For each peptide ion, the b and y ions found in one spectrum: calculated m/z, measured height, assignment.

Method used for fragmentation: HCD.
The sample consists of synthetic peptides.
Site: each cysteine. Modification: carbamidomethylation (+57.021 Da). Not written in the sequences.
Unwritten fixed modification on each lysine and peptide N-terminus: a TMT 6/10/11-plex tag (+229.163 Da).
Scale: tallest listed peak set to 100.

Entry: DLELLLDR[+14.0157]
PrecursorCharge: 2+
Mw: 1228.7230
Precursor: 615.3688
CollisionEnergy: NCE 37
peakList:
  189.135: 100  # y1
  304.162: 5  # y2
  345.197: 29  # b1
  417.246: 4  # y3
  458.281: 9  # b2
  530.330: 4  # y4
  587.324: 39  # b3
  643.414: 12  # y5
  700.408: 38  # b4
  772.456: 6  # y6
  813.492: 27  # b5
  885.540: 15  # y7
  926.576: 7  # b6
  1041.603: 21  # b7

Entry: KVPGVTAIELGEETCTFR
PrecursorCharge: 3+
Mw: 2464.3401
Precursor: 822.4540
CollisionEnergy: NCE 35
peakList:
  175.119: 23  # y1
  294.218: 21  # b1(2+)
  322.187: 6  # y2
  343.752: 33  # b2(2+)
  392.278: 3  # b3(2+)
  420.789: 37  # b4(2+)
  423.235: 4  # y3
  470.323: 41  # b5(2+)
  520.847: 87  # b6(2+)
  556.366: 100  # b7(2+)
  583.266: 5  # y4
  587.428: 28  # b1
  612.908: 38  # b8(2+)
  677.429: 46  # b9(2+)
  684.313: 21  # y5
  686.497: 27  # b2
  733.971: 9  # b10(2+)
  762.482: 5  # b11(2+)
  813.356: 15  # y6
  827.003: 2  # b12(2+)
  840.571: 7  # b4
  939.639: 9  # b5
  942.048: 2  # b14(2+)
  942.399: 9  # y7
  999.420: 61  # y8
  1040.687: 6  # b6
  1111.724: 12  # b7
  1112.504: 37  # y9
  1224.808: 3  # b8
  1241.547: 36  # y10
  1353.851: 3  # b9
  1354.631: 11  # y11
  1425.668: 10  # y12
  1526.716: 9  # y13
  1779.858: 10  # y16

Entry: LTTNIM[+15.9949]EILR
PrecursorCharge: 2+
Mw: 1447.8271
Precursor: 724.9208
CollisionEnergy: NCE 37
peakList:
  175.119: 98  # y1
  288.203: 13  # y2
  343.254: 74  # b1
  401.287: 51  # y3
  444.302: 32  # b2
  530.330: 18  # y4
  545.350: 21  # b3
  659.393: 100  # b4
  677.365: 3  # y5
  772.477: 79  # b5
  790.449: 2  # y6
  904.492: 3  # y7
  919.512: 11  # b6
  1005.540: 5  # y8
  1048.555: 25  # b7
  1106.587: 15  # y9
  1161.639: 8  # b8
  1274.723: 5  # b9